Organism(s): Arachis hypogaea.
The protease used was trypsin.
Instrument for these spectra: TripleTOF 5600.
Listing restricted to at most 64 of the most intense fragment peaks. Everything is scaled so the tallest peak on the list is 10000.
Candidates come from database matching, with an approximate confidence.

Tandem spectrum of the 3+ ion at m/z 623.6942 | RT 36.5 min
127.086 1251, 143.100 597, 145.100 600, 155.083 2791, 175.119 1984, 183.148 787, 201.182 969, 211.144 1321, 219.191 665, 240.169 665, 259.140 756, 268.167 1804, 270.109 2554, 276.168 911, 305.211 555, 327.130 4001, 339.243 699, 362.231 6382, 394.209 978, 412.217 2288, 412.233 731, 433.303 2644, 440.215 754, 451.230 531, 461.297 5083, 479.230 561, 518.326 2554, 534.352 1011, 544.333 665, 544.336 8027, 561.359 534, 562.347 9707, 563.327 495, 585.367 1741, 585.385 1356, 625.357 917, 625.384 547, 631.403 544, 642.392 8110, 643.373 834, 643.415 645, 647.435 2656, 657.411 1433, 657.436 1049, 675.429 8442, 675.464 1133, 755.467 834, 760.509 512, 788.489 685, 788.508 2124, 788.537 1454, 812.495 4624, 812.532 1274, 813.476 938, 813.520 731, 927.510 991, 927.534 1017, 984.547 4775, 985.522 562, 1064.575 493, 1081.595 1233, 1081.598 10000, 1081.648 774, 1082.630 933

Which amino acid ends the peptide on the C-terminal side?
Arginine, R.

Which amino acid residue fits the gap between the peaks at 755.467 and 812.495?
Here the gap is 57.028, a match for glycine (G) with its residue mass of 57.021.

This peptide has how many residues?
Number of residues: 16.

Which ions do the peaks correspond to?
175.119,y1 +R
276.168,y2 +T
585.367,y5 +PLV
642.392,y6 +G
755.467,y7 +I
812.495,y8 +G
927.534,y9 +D
984.547,y10 +G
1081.598,y11 +P
362.231,b1 +(+304.21)-G
461.297,b2 +V
562.347,b3 +T
675.429,b4 +L
788.508,b5 +I
259.140,y2-NH3
625.357,y6-NH3
1064.575,y11-NH3
544.336,b3-H2O
657.436,b4-H2O
433.303,a2
534.352,a3
647.435,a4
760.509,a5
127.086,internal PG-CO
155.083,internal PG
183.148,internal IP-CO
211.144,internal IP
268.167,internal IPG
270.109,internal PGD
327.130,internal PGDG
440.215,internal PGDGI
305.211,tag ion

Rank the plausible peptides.
(+304.21)-GVTLIPGDGIGPLVTR [very strong, 99%]

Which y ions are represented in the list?
y1, y2, y5, y6, y7, y8, y9, y10 and y11.